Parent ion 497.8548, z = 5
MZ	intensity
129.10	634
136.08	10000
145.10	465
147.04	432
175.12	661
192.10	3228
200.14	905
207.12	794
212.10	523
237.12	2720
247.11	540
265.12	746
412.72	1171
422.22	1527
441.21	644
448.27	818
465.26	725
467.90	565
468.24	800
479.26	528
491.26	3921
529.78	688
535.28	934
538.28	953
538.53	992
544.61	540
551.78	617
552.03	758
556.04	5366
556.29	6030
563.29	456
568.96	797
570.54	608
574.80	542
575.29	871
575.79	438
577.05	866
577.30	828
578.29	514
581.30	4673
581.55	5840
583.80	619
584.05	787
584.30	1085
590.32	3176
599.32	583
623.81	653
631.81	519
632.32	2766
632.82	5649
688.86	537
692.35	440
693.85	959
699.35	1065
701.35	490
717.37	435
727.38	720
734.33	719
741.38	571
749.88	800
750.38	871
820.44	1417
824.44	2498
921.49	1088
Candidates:
1. YTAGVRNPPQHPNTQPHVSTQR (0.99)
PTMs: none | Formula: C106H165N37O33 | Calculated mass: 2484.2371 Da | Cleavages seen: 11 of 21 | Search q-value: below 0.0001 | Organism: Mus musculus | Observed mass: 2484.238 Da | Residues whose order the peaks leave open: Y1-T2, G4-N7, P8-Q10, N13-Q15, S19-Q21
Peak assignments: 136.08 (immonium Y), 632.82 (y11++), 491.26 (y4), 590.32 (y5), 237.12 (a2), 824.44 (y7), 422.22 (y11+++), 412.72 (y7++), 584.30 (y10++), 575.29 (y15+++), 468.24 (y8-NH3++), 265.12 (b2), 465.26 (int RNPP), 727.38 (y6), 175.12 (y1), 623.81 (y11-H2O++), 441.21 (int PNTQ), 467.90 (y12+++), 247.11 (b2-H2O), 212.10 (int NP), 701.35 (y12++), 692.35 (y12-H2O++), 575.79 (y10-NH3++), 717.37 (y19+++)

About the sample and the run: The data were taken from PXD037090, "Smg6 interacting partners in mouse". Taxon: Mus musculus. Sample details: material: chromatoid body from testis; genotype: Smg6 germ-cell conditional knockout (Ngn3-Cre); extract: DDX4 immunoprecipitation (chromatoid body isolation). Cleavage enzyme: trypsin. Instrument and fragmentation method: LTQ Orbitrap Elite, HCD.